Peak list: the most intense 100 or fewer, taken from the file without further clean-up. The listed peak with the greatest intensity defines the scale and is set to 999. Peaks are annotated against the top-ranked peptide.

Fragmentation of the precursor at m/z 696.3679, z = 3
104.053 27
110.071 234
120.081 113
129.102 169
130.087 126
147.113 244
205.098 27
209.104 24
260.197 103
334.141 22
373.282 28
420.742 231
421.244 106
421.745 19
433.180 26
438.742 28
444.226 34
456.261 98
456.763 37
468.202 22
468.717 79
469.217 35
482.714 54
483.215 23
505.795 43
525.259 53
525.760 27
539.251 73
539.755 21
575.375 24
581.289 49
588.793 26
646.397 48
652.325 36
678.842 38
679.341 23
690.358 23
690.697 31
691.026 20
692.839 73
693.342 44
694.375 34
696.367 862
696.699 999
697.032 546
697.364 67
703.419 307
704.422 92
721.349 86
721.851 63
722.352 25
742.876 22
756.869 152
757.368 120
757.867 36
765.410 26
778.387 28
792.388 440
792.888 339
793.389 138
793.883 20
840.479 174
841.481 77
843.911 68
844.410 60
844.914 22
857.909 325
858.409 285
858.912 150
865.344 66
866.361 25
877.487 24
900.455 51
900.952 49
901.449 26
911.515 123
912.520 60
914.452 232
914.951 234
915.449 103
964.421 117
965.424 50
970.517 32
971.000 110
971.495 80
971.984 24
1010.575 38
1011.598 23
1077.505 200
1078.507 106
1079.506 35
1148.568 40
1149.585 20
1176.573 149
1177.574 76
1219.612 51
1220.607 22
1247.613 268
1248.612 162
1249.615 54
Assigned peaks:
696.699	p^3 13C
696.367	p^3
697.032	p^3 13C2
792.388	b15^2
792.888	b15^2 13C
857.909	b16^2
703.419	y7
858.409	b16^2 13C
1247.613	b11
147.113	y1
110.071	imm. H
914.951	b17^2 13C
914.452	b17^2
420.742	y8^2
1077.505	b9
840.479	y8
129.102	y1-18
1248.612	b11 13C
756.869	b14^2
858.912	b16^2 13C2
1176.573	b10
793.389	b15^2 13C2
130.087	y1-17
911.515	y9
757.368	b14^2 13C
964.421	b8
120.081	imm. F
971.000	b18^2
421.244	y8^2 13C
1078.507	b9 13C
260.197	y2
915.449	b17^2 13C2
456.261	y9^2
704.422	y7 13C
721.349	b13^2
971.495	b18^2 13C
841.481	y8 13C
1177.574	b10 13C
539.251	b9^2
692.839	b12^2
697.364	p^3 13C3
721.851	b13^2 13C
912.520	y9 13C
1249.615	b11 13C2
482.714	b8^2
1219.612	a11
965.424	b8 13C
646.397	y6
693.342	b12^2 13C
505.795	y10^2
1010.575	y10
456.763	y9^2 13C
757.867	b14^2 13C2
1079.506	b9 13C2
970.517	y18^2
690.697	p-18^3 13C
373.282	y3
205.098	b2
104.053	imm. M
433.180	b7^2
588.793	b10^2
722.352	b13^2 13C2
209.104	AH internal
690.358	p-18^3
483.215	b8^2 13C
1220.607	a11 13C
334.141	b3
539.755	b9^2 13C
691.026	p-18^3 13C2
421.745	y8^2 13C2
First choice: FGEMERDVLVAHGAAMLLK
P(correct): 99%
Not ruled out: none close
Modified residues: none | Molecular formula: C92H151N25O26S2 | Share of listed intensity explained: 90% | Bond coverage: 15 of 18 | Protein match: DNA-directed RNA polymerase subunit beta (rpoB1, Q6LXI9) | Protein positions: 514-532 | Taxon: Methanococcus maripaludis

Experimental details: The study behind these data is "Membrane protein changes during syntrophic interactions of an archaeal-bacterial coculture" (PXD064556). Species in the dataset: Nitratidesulfovibrio vulgaris str. Hildenborough and Methanococcus maripaludis S2. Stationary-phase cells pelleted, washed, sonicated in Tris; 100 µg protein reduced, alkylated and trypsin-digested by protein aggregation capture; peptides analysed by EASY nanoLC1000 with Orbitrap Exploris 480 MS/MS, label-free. Conditions of this sample: treatment: monoculture; material: whole cells; medium: CCMA medium, anaerobic, 37 °C; time: stationary phase. Peptides were produced with trypsin as the protease. Mass spectrometer: Orbitrap Exploris 480. Fragmentation method: HCD.